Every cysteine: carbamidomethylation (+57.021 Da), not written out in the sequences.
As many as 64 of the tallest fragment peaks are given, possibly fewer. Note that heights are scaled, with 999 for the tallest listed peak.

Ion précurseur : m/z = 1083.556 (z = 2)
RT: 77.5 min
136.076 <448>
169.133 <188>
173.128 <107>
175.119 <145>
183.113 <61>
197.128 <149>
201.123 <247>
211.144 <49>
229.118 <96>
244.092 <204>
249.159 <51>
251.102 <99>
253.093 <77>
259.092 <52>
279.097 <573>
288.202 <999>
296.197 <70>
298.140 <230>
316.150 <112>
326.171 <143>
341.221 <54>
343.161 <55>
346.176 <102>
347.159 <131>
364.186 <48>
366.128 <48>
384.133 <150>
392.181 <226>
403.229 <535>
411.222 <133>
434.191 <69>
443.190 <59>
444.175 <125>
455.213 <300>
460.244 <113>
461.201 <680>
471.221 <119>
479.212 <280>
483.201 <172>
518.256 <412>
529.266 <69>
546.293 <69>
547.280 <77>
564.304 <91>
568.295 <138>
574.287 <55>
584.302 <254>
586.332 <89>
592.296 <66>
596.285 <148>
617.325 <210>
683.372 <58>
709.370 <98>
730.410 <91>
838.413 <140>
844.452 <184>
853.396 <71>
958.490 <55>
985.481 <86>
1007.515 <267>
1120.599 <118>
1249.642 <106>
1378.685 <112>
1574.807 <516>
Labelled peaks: 175.119 y1, 288.202 y2, 403.229 y3, 518.256 y4, 617.325 y5, 730.410 y6, 844.452 y7, 1007.515 y8, 1120.599 y9, 1249.642 y10, 1378.685 y11, 1574.807 y13, 279.097 b2, 392.181 b3, 479.212 b4, 592.296 b5, 461.201 b4-18, 574.287 b5-18, 251.102 a2, 364.186 a3, 564.304 a5, 169.133 int PV-28, 173.128 int LS-28, 183.113 int LS-18, 197.128 int PV, 201.123 int LS, 211.144 int LP, 229.118 int DL, 259.092 int EE, 298.140 int DLS-18, 316.150 int DLS, 326.171 int PVE, 455.213 int PVEE, 568.295 int PVEEI, 136.076 imm(Y)
Assignment: YDLSLPVEEIYNIVN[Deamidated]DLR (confidence 99%)
Modifications: deamidation on N15; Molecular formula: C98H152N22O33; Calculated mass: 2165.0892 Da; Cleavages seen: 15 of 17; Measured neutral mass: 2165.097 Da

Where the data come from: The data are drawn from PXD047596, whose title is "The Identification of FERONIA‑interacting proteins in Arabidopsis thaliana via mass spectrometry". The sample was taken from Arabidopsis thaliana. The study aims to identify proteins that interact with the receptor-like kinase FERONIA in Arabidopsis thaliana. Proteins were immunoprecipitated from FER-GFP transgenic plants and compared with a GFP control pull-down by mass spectrometry. Proteins were digested with trypsin. Acquisition details: instrument Q Exactive HF-X, fragmentation HCD.